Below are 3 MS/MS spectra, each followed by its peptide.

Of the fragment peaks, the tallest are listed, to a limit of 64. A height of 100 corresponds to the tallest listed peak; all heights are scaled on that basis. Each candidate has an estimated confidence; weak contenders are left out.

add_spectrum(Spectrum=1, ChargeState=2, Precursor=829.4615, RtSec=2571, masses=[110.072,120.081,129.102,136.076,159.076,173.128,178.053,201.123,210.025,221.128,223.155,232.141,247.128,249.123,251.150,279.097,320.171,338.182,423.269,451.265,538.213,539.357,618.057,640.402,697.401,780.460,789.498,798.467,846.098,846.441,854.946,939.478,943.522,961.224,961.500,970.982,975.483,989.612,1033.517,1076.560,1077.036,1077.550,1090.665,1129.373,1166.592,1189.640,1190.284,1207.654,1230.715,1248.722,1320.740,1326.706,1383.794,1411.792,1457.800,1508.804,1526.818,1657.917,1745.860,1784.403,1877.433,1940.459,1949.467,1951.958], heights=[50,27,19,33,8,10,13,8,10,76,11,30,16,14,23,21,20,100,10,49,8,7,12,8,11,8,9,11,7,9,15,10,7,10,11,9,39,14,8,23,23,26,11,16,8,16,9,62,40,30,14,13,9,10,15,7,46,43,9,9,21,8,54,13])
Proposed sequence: SLHLPKLSITGTYDL
Chance of being right: 0.99
Not ruled out: none found
Modifications: none | Calculated mass: 1656.9087 Da | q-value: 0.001 | Protein's organism: Homo sapiens | Observed mass: 1656.908 Da
Explained peaks: 110.072 = imm. H, 136.076 = imm. Y, 159.076 = internal-TG, 173.128 = a2, 201.123 = b2, 223.155 = internal-LH-CO, 247.128 = y2, 251.150 = internal-LH, 279.097 = internal-YD, 320.171 = b3-H2O, 338.182 = b3, 423.269 = a4, 451.265 = b4, 539.357 = internal-PKLSI, 640.402 = internal-PKLSIT, 697.401 = b13-H2O(2+), 789.498 = b7, 989.612 = b9, 1090.665 = b10, 1189.640 = y11-H2O, 1207.654 = y11, 1230.715 = b12-H2O, 1248.722 = b12, 1320.740 = y12, 1383.794 = a13, 1411.792 = b13, 1457.800 = y13, 1508.804 = b14-H2O, 1526.818 = b14, 1657.917 = prec

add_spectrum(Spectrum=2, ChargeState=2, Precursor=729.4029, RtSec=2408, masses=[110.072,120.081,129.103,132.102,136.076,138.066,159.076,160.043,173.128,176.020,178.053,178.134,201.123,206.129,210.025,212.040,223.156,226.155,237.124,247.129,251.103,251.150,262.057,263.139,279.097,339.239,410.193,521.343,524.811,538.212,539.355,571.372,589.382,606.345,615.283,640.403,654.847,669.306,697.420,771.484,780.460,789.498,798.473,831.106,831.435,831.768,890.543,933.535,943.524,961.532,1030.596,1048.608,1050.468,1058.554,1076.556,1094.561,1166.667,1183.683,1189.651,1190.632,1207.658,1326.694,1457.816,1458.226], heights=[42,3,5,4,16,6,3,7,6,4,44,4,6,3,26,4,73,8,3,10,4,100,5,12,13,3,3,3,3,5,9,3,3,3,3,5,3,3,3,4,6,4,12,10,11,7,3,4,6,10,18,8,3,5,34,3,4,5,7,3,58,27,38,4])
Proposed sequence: HLPKLSITGTYDL
Chance of being right: 0.99
Not ruled out: none found
Modifications: none | Calculated mass: 1456.7926 Da | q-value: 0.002 | Protein's organism: Homo sapiens | Observed mass: 1456.791 Da
Explained peaks: 110.072 = imm. H, 132.102 = y1, 136.076 = imm. Y, 159.076 = internal-TG, 173.128 = internal-LS-CO, 201.123 = internal-LS, 223.156 = a2, 226.155 = internal-PK, 247.129 = y2, 251.103 = internal-YD-CO, 251.150 = b2, 279.097 = internal-YD, 339.239 = internal-LPK, 410.193 = y3, 524.811 = b10(2+), 539.355 = internal-PKLSI, 571.372 = b5-H2O, 589.382 = b5, 606.345 = b11(2+), 640.403 = internal-PKLSIT, 654.847 = b12-H2O(2+), 669.306 = y6, 771.484 = b7-H2O, 789.498 = b7, 890.543 = b8, 1030.596 = b10-H2O, 1048.608 = b10, 1189.651 = y11-H2O, 1190.632 = y11-NH3, 1207.658 = y11, 1326.694 = b12

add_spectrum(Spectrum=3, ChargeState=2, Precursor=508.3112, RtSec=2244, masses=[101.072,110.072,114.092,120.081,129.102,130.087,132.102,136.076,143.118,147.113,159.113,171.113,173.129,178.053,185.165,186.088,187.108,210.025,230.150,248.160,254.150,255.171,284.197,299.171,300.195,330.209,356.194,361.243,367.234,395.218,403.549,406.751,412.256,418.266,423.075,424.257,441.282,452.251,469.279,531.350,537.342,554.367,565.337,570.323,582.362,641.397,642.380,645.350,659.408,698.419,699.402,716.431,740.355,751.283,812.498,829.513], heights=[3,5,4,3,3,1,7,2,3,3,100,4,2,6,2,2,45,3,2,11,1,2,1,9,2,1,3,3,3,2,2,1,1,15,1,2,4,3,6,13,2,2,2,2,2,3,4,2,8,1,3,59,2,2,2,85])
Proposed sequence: SVLGQLGITK
Chance of being right: 0.99
Not ruled out: none found
Modifications: none | Calculated mass: 1014.6073 Da | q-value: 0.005 | Protein's organism: Homo sapiens | Observed mass: 1014.608 Da
Explained peaks: 101.072 = imm. Q, 129.102 = y1-H2O, 130.087 = y1-NH3, 143.118 = internal-LG-CO, 147.113 = y1, 159.113 = a2, 171.113 = internal-LG, 186.088 = internal-GQ, 187.108 = b2, 230.150 = y2-H2O, 248.160 = y2, 284.197 = internal-LGI, 299.171 = internal-LGQ, 300.195 = b3, 330.209 = y6(2+), 356.194 = internal-GQLG, 361.243 = y3, 406.751 = y8-NH3(2+), 412.256 = internal-LGQL, 418.266 = y4, 531.350 = y5, 641.397 = y6-H2O, 642.380 = y6-NH3, 659.408 = y6, 698.419 = y7-H2O, 699.402 = y7-NH3, 716.431 = y7, 829.513 = y8

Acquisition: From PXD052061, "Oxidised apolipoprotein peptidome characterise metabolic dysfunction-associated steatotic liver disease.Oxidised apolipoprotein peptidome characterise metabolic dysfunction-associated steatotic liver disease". Species of origin: Homo sapiens. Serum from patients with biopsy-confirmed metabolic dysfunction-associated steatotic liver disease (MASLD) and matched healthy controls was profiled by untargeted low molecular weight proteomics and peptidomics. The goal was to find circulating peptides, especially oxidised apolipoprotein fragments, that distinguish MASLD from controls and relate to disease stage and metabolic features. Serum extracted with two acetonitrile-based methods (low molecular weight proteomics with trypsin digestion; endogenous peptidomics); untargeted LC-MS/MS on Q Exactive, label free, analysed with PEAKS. Sample details: material: serum. The peptides were measured without protease digestion. The instrument was Q Exactive.